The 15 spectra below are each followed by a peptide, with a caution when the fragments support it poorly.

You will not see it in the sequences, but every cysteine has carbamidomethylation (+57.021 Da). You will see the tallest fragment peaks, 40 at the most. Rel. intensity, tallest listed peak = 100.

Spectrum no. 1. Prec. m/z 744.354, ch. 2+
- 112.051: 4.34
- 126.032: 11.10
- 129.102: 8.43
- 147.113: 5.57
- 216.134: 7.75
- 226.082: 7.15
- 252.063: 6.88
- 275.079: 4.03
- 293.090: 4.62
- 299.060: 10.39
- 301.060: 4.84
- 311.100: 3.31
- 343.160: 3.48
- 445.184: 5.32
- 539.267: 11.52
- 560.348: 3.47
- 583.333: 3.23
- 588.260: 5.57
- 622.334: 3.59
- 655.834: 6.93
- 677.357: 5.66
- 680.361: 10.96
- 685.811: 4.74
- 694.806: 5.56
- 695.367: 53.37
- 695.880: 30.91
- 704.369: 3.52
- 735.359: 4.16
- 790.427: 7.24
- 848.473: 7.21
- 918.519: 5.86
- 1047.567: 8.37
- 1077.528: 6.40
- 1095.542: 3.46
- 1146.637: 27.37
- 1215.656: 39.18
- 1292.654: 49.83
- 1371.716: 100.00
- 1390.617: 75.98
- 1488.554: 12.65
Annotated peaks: y1-H2O = 129.102, y1 = 147.113, b4-H3PO4 = 343.160, y5 = 560.348, precursor-H3PO4++ = 695.367, precursor-H2O++ = 735.359, y7 = 790.427, y8 = 918.519, y9 = 1047.567, y10 = 1146.637, y11-H2O = 1215.656
Proposed sequence: S[Phospho]SSVEKTEVQSVK
Confidence: fairly confident
Close rivals: none found
Chemical formula: C58H103N16O27P
Calculated monoisotopic mass: 1486.6916 Da
Source protein: YTH domain-containing protein (A0A913WZK6)
Location: 295-307

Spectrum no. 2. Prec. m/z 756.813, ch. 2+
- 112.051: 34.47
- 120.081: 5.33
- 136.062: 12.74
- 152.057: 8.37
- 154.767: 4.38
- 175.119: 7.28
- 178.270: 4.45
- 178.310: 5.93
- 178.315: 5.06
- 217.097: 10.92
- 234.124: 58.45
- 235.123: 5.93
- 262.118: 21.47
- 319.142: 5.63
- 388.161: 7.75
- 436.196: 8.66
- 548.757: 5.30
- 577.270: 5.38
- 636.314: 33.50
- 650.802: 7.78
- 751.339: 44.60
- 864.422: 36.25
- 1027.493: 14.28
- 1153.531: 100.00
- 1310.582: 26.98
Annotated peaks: immonium F = 120.081, y1 = 175.119, a2 = 234.124, b2 = 262.118, b3 = 319.142, b4-H3PO4 = 388.161, y3 = 436.196, y9-H3PO4++ = 548.757, y10-H3PO4++ = 577.270, y5 = 636.314, y11-H3PO4++ = 650.802, y6 = 751.339, y7 = 864.422, y8 = 1027.493, y10-H3PO4 = 1153.531
Proposed sequence: NFGS[Phospho]YLDSLTCR
Confidence: confident
Close rivals: none found
Chemical formula: C61H94N17O24PS
Calculated monoisotopic mass: 1511.6116 Da
Source protein: Uncharacterized protein (A0A913YLB2)
Location: 88-99

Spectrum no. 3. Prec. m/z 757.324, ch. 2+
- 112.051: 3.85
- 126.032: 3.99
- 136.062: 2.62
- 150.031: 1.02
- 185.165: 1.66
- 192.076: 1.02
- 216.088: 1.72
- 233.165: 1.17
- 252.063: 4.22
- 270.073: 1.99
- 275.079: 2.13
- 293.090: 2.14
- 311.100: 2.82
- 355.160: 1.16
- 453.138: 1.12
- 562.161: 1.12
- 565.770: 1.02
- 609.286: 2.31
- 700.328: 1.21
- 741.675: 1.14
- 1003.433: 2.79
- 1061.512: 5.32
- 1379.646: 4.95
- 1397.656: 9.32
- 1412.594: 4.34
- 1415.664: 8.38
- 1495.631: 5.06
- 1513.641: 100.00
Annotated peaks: b4-H3PO4 = 355.160, b4 = 453.138, y10-H3PO4++ = 565.770, y11-H3PO4++ = 609.286, y9 = 1061.512, y12 = 1412.594, precursor = 1513.641
Proposed sequence: TPSS[Phospho]PSEEELTTR
Confidence: fairly confident
Close rivals: none found
Chemical formula: C58H97N16O29P
Calculated monoisotopic mass: 1512.6345 Da
Source protein: SAM domain-containing protein (A0A913Y4Y8)
Location: 312-324

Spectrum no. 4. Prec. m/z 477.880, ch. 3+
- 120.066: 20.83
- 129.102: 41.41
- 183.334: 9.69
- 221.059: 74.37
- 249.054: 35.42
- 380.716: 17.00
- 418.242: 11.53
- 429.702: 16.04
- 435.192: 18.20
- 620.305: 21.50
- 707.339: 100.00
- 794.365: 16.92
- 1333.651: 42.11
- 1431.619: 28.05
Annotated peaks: y1-H2O = 129.102, y3 = 418.242, y5 = 620.305, y6 = 707.339, y7 = 794.365, precursor = 1431.619
Proposed sequence: KWS[Phospho]GVSSDSDRK
Confidence: fairly confident
Close rivals: none found
Chemical formula: C56H91N18O24P
Calculated monoisotopic mass: 1430.6191 Da
Source protein: Signal-induced proliferation-associated 1-like protein 3 (A0A913Y7G8)
Location: 1083-1094

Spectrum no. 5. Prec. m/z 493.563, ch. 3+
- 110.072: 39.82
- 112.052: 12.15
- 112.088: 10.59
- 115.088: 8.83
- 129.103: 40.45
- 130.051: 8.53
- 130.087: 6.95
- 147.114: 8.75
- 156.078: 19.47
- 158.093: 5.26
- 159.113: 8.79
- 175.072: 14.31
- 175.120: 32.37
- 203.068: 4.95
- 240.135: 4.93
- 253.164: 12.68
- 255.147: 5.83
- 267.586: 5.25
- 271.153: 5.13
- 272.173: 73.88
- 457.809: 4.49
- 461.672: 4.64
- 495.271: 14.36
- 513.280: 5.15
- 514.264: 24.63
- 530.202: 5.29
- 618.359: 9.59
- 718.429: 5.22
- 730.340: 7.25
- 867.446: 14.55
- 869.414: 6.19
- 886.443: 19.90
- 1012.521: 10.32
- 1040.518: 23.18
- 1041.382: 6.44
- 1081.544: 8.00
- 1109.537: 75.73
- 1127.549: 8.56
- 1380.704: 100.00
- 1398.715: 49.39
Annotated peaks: immonium R-NH3 = 112.088, y1-NH3 = 158.093, int DS-CO = 175.072, y1 = 175.120, int DS = 203.068, b2-NH3 = 253.164, y2-NH3 = 255.147, y2 = 272.173, y5-H3PO4 = 495.271, b4 = 514.264, b6 = 730.340, y8-H3PO4 = 867.446, b7-NH3 = 869.414, b7 = 886.443, a9 = 1012.521, b9 = 1040.518, b10-H3PO4 = 1109.537
Proposed sequence: LREDSERPGS[Phospho]PR
Confidence: confident
Close rivals: none found
Chemical formula: C56H96N21O24P
Calculated monoisotopic mass: 1477.6675 Da

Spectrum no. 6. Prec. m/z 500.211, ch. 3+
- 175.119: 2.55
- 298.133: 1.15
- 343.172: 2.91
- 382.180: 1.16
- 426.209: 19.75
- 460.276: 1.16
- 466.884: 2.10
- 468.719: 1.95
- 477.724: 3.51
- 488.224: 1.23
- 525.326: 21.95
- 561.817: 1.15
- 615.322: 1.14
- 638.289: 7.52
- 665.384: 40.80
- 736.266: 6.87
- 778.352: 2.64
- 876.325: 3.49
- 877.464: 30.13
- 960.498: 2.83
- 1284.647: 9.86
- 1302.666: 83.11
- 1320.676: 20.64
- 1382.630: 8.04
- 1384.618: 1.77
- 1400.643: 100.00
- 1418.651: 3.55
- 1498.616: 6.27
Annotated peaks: y1 = 175.119, b3 = 343.172, y6++ = 382.180, b4-H3PO4 = 426.209, y8++ = 488.224, y4 = 525.326, b6-H3PO4 = 638.289, y6-H3PO4 = 665.384, b6 = 736.266, b8-H3PO4 = 876.325, y8-H3PO4 = 877.464, precursor = 1498.616
Proposed sequence: RADT[Phospho]PDAS[Phospho]PPRR
Confidence: fairly confident
Close rivals: none found
Chemical formula: C54H93N21O25P2
Calculated monoisotopic mass: 1497.6127 Da
Source protein: BUD13 homolog (A0A913YMD0)

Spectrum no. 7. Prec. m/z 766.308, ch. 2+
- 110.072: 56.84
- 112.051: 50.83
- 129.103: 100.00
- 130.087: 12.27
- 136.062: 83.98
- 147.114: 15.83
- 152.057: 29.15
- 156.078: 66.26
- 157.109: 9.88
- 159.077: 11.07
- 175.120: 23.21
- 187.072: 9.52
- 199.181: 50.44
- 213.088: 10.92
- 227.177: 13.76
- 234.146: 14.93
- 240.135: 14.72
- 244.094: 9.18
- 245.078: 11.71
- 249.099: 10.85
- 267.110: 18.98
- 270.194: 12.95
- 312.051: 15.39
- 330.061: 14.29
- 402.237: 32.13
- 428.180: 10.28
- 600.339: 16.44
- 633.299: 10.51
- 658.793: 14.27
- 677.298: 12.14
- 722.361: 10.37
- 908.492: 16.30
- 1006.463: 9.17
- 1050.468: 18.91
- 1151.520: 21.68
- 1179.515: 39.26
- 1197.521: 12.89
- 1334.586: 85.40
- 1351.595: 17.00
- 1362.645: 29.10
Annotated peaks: y1-H2O = 129.103, y1-NH3 = 130.087, y1 = 147.114, b2 = 159.077, y2 = 234.146, y4 = 402.237, b5-H3PO4 = 428.180, y6 = 600.339, y10-H3PO4 = 908.492, y10 = 1006.463
Proposed sequence: TGGET[Phospho]PGAT[Phospho]PTPASK
Confidence: fairly confident
Close rivals: none found
Chemical formula: C57H96N16O29P2
Calculated monoisotopic mass: 1530.6004 Da

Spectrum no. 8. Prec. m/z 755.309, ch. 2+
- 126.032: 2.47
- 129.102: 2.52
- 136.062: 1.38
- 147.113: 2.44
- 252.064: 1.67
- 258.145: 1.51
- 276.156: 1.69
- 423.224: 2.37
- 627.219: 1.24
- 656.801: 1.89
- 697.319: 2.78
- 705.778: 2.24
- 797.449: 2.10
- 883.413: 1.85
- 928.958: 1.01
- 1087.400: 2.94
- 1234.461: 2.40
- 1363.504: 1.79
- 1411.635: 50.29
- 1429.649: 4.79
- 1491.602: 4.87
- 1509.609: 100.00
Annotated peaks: y1-H2O = 129.102, y1 = 147.113, y2-H2O = 258.145, y2 = 276.156, y3 = 423.224, b5 = 627.219, y7 = 883.413, b9 = 1087.400, b10 = 1234.461, b11 = 1363.504, precursor = 1509.609
Proposed sequence: S[Phospho]RSTDETTEFEK
Confidence: tentative
Close rivals: SRS[Phospho]TDETTEFEK - doubtful; SRST[Phospho]DETTEFEK - doubtful
Source protein: Uncharacterized protein (A0A913Y7U2)
Location: 109-120

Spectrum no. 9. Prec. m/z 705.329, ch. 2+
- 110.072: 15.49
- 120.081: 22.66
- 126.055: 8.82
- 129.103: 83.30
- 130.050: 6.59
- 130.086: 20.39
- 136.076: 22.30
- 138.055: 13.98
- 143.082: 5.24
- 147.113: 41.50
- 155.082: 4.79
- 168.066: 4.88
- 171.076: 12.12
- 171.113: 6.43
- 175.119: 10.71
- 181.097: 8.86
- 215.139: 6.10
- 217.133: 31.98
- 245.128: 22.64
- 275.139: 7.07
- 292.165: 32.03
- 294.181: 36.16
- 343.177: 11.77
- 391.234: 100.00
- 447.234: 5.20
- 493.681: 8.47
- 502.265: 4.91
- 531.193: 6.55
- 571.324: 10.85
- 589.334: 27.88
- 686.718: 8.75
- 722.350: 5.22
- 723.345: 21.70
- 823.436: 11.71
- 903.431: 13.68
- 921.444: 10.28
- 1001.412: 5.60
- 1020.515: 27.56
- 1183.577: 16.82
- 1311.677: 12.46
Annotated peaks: immonium F = 120.081, y1-H2O = 129.103, y1-NH3 = 130.086, immonium Y = 136.076, y1 = 147.113, int FP-CO = 217.133, int FP = 245.128, b2-NH3 = 275.139, b2 = 292.165, y2 = 294.181, y3 = 391.234, y5-H2O = 571.324, y5 = 589.334, b6-H3PO4 = 723.345, y7 = 823.436, b8-H3PO4 = 921.444, b8-H2O = 1001.412, y9-H3PO4 = 1020.515, y10-H3PO4 = 1183.577
Proposed sequence: KYS[Phospho]QSFPTPFK
Confidence: fairly confident
Close rivals: KYSQS[Phospho]FPTPFK - doubtful
Chemical formula: C64H93N14O20P
Calculated monoisotopic mass: 1408.6428 Da
Source protein: Uncharacterized protein (A0A913Y4T6)
Location: 125-135

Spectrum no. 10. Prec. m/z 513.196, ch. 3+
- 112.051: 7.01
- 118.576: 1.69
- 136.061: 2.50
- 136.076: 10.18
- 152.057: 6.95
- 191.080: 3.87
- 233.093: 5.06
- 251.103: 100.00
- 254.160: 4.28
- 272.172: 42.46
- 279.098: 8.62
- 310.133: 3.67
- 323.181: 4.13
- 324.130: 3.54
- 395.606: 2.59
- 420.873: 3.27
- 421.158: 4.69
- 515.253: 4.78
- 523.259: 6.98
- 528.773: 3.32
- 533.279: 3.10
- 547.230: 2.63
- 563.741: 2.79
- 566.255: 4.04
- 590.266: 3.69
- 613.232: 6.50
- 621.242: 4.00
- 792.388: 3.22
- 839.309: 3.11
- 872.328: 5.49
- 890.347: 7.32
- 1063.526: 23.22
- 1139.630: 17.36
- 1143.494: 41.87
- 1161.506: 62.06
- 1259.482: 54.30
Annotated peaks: immonium Y = 136.076, a2 = 251.103, y2-H2O = 254.160, y2 = 272.172, b2 = 279.098, y3-H2O = 421.158, y5-H3PO4 = 515.253, y5 = 613.232, y10-H2O++ = 621.242, y10-H3PO4 = 1161.506, y10 = 1259.482
Proposed sequence: DYPRS[Phospho]PESSS[Phospho]PR
Confidence: leaning
Close rivals: none found

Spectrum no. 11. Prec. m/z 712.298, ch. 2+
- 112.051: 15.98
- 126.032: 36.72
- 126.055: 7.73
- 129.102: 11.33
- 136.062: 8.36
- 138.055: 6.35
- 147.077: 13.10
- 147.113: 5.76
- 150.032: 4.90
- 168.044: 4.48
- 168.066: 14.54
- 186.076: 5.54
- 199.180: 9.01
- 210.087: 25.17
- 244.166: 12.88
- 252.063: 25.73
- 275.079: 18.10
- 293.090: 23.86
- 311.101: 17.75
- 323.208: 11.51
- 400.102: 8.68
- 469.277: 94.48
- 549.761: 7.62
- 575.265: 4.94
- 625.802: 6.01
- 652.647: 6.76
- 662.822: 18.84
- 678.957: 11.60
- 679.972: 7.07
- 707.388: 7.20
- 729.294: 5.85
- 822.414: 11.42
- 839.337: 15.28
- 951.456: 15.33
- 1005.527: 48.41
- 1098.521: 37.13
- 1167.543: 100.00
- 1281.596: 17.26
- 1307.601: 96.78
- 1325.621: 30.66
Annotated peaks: y1 = 147.077, int PPK = 323.208, y4 = 469.277, y9++ = 549.761, y6 = 707.388, y7 = 822.414, y8 = 951.456, y9 = 1098.521, y10-H3PO4 = 1167.543
Proposed sequence: GTS[Phospho]FEDTHPPKQ
Confidence: leaning
Close rivals: GT[Phospho]SFEDTHPPKQ - doubtful
Source protein: FHA domain-containing protein (A0A913Y6Q2)
Location: 415-426

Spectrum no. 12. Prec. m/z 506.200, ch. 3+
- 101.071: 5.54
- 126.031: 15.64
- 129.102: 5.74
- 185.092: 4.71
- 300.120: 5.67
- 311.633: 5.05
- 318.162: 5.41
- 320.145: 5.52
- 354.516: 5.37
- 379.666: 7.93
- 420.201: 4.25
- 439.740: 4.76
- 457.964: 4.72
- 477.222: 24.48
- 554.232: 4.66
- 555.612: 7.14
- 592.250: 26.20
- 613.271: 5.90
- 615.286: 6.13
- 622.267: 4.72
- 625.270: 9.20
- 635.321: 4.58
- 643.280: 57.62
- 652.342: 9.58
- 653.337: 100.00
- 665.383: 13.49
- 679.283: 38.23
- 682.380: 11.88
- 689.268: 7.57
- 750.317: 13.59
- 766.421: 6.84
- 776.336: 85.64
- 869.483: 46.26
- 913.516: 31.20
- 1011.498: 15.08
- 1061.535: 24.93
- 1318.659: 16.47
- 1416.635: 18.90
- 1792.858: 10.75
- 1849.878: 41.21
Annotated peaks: int PSD = 300.120, y8-H2O++ = 379.666, y4 = 420.201, y5 = 477.222, y6 = 592.250, b7-H3PO4 = 643.280, y7 = 679.283, y8 = 776.336
Proposed sequence: SSRGDS[Phospho]APSDGGGMR
Confidence: doubtful
Close rivals: S[Phospho]SRGDSAPSDGGGMR - doubtful; SS[Phospho]RGDSAPSDGGGMR - doubtful
Source protein: WH1 domain-containing protein (A0A913Y6Y7)
Location: 278-292

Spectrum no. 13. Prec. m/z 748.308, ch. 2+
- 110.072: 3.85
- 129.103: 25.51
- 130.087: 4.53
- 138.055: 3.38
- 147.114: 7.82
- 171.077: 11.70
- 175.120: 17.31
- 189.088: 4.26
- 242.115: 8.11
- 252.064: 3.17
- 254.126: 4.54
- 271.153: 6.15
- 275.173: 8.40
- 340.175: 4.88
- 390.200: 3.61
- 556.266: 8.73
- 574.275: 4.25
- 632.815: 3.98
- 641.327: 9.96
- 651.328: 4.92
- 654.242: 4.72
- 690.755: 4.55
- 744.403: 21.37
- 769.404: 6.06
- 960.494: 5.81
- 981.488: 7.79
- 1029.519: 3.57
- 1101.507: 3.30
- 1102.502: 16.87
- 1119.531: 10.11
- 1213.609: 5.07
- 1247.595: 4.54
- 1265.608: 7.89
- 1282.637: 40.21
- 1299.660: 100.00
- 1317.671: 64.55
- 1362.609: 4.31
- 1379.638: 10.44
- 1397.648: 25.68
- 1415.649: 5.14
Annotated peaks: y1 = 175.120, b2-NH3 = 254.126, b2 = 271.153, b3-H3PO4 = 340.175, b5-H3PO4 = 654.242, y6 = 744.403, y8-H3PO4 = 960.494
Proposed sequence: NRS[Phospho]FS[Phospho]PEQSKR
Confidence: fairly confident
Close rivals: none found
Chemical formula: C55H92N20O25P2
Calculated monoisotopic mass: 1494.6018 Da
Source protein: CWF21 domain-containing protein (A0A913WSW5)
Location: 425-435

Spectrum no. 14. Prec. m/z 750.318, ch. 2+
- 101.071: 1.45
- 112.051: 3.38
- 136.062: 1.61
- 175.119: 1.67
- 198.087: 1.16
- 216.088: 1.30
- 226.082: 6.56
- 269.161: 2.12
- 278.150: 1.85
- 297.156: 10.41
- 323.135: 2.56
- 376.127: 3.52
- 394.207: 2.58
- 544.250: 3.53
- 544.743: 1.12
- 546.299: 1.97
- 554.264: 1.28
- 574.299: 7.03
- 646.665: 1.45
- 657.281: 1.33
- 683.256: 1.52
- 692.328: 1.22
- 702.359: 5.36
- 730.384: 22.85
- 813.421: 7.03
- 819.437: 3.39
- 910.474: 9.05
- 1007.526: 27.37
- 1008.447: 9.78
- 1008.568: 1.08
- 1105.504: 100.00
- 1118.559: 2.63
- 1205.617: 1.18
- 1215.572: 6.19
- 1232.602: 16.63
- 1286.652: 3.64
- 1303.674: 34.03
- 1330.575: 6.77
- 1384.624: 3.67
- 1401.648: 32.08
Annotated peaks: immonium Q = 101.071, y1 = 175.119, b3-H3PO4 = 297.156, int PPT[Phospho] = 376.127, b4-H3PO4 = 394.207, y10-H2O++ = 544.250, y10-NH3++ = 544.743, y5 = 546.299, y7 = 730.384, y8-H3PO4 = 813.421, y9-H3PO4 = 910.474, y10-H3PO4 = 1007.526, y9 = 1008.447, y10 = 1105.504
Proposed sequence: VS[Phospho]QPPT[Phospho]PSGSLNR
Confidence: confident
Close rivals: none found
Chemical formula: C56H96N18O26P2
Calculated monoisotopic mass: 1498.6218 Da

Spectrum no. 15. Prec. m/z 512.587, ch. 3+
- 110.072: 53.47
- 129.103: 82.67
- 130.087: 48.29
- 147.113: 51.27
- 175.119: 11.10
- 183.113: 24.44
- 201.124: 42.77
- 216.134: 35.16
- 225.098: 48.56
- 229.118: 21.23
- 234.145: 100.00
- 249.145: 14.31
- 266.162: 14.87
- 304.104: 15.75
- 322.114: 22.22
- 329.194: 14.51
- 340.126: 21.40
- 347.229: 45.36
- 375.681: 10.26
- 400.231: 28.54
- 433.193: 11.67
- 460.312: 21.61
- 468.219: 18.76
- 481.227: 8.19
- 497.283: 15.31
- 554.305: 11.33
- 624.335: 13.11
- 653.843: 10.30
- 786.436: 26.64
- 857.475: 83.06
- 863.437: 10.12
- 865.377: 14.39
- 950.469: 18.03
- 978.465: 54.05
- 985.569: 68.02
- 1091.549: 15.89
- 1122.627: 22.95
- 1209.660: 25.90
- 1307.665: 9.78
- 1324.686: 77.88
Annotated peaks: immonium H = 110.072, y1-H2O = 129.103, y1-NH3 = 130.087, y1 = 147.113, a2 = 201.124, y2-H2O = 216.134, int SH = 225.098, b2 = 229.118, y2 = 234.145, int HK = 266.162, int DSH-H2O = 322.114, int DSH = 340.126, y3 = 347.229, y4 = 460.312, int DSHK = 468.219, y7-H3PO4 = 786.436, y8-H3PO4 = 857.475, b9-H3PO4 = 978.465, y9-H3PO4 = 985.569, b10-H3PO4 = 1091.549, y10-H3PO4 = 1122.627, y11-H3PO4 = 1209.660, y12-H3PO4 = 1324.686
Proposed sequence: IDSHKAS[Phospho]QELLSK
Confidence: confident
Close rivals: none found
Chemical formula: C62H107N18O25P
Calculated monoisotopic mass: 1534.7392 Da
Source protein: Spectrin alpha chain (A0A913XIN2)
Location: 1026-1038

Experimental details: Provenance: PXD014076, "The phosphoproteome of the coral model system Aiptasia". The sample was obtained from Exaiptasia diaphana. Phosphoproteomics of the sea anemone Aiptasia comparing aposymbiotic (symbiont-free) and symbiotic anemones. Digested with trypsin. Fragment peaks have been charge-reduced to 1+ wherever their charge could be determined.